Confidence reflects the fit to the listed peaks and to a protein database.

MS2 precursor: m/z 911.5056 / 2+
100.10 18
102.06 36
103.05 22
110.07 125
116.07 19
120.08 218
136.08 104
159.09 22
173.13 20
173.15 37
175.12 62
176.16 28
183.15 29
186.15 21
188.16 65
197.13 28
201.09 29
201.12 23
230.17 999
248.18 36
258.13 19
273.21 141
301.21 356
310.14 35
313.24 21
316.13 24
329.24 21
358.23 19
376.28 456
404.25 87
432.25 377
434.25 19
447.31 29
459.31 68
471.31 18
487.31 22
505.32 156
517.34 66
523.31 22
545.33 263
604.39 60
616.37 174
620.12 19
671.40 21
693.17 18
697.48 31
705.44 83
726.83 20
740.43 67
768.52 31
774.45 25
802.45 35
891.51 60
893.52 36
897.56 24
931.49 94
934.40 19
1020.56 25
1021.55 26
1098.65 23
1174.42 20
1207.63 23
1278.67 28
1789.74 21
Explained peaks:
y_1 +K(tmt) 376.28
y_2 +E 505.32
y_3 +V 604.39
y_4 +T 705.44
y_5 +W 891.51
y_6 +E 1020.56
b_1 +(tmt)-A 301.21
b_2 +M 432.25
b_3 +I 545.33
b_4 +A 616.37
b_5 +W 802.45
b_6 +E 931.49
y_2-H2O 487.31
a_1 273.21
a_2 404.25
a_3 517.34
a_5 774.45
int(TV-CO) 173.13
int(TV) 201.12
int(AW) 258.13
int(WE) 316.13
E immonium 102.06
W immonium 159.09
cleaved tag 230.17
First choice: (tmt)-AMIAWEWTVEK(tmt) (0.99)
Theoretical neutral mass: 1820.9901 Da | Error: +3.6 ppm | Share of listed intensity explained: 70% | Cleavages seen: 10 of 10 | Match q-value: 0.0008 | Organism: Mus musculus | Neutral mass: 1820.997 Da | Stretches of unproven order: none

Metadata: Derived from Mus musculus. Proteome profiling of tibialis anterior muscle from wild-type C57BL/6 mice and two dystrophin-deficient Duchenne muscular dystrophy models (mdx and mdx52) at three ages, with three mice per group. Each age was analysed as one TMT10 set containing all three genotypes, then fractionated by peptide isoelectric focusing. Muscle cryosections lysed in SDS, filter-aided digestion with trypsin, TMT10plex labelling, IPG-IEF pH 3.7-4.9 peptide fractionation; nanoLC C18 with DMSO/formic acid gradient, Q Exactive data-dependent top-5 HCD. Sample conditions: strain: C57BL/6 background; material: tibialis anterior muscle; health: mixed: healthy and Duchenne muscular dystrophy models; time: 16 weeks of age; multiplexed genotypes: wild type, mdx, mdx52 (3 mice each); fraction: IEF fraction 61. Protease: trypsin. Instrument: Q Exactive; fragmentation: HCD.